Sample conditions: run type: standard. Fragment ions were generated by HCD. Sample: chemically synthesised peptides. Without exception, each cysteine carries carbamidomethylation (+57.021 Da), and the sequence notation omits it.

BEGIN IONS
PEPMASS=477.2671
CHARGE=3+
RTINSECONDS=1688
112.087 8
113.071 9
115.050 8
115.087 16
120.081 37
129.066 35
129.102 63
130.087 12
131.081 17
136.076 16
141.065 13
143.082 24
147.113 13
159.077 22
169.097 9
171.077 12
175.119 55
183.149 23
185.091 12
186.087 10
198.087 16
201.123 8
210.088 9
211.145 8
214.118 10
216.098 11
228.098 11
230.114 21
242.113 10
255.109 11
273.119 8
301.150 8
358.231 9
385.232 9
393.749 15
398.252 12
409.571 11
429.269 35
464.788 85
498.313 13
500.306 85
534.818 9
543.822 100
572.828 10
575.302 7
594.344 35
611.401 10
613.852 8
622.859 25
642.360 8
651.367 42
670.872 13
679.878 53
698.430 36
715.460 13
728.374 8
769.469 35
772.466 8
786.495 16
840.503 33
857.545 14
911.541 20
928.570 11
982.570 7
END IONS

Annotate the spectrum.
- imm(R-NH3), 112.09
- internal GG, 115.05
- internal AA-CO, 115.09
- b2, 129.07
- internal GT-CO, 131.08
- internal GT-H2O, 141.07
- internal AA, 143.08
- internal GT, 159.08
- y1, 175.12
- b3, 186.09
- internal GGT-H2O, 198.09
- internal SL, 201.12
- internal AAA, 214.12
- internal GGT, 216.10
- internal SAA, 230.11
- internal GGGT, 273.12
- internal SAAA, 301.15
- y6^2+, 358.23
- y3-NH3, 385.23
- y7^2+, 393.75
- y8^2+, 429.27
- y9^2+, 464.79
- y4-NH3, 498.31
- y10^2+, 500.31
- y11-H2O^2+, 534.82
- y11^2+, 543.82
- y12^2+, 594.34
- y5-NH3, 611.40
- y13-H2O^2+, 613.85
- y13^2+, 622.86
- y14-H2O^2+, 642.36
- y14^2+, 651.37
- y15-H2O^2+, 670.87
- y15^2+, 679.88
- y6-NH3, 698.43
- y6, 715.46
- y7-NH3, 769.47
- y7, 786.50
- y8-NH3, 840.50
- y9-NH3, 911.54
- y9, 928.57
- y10-NH3, 982.57

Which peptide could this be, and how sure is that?
1. AGGGTSAAAASLIRAR: 99%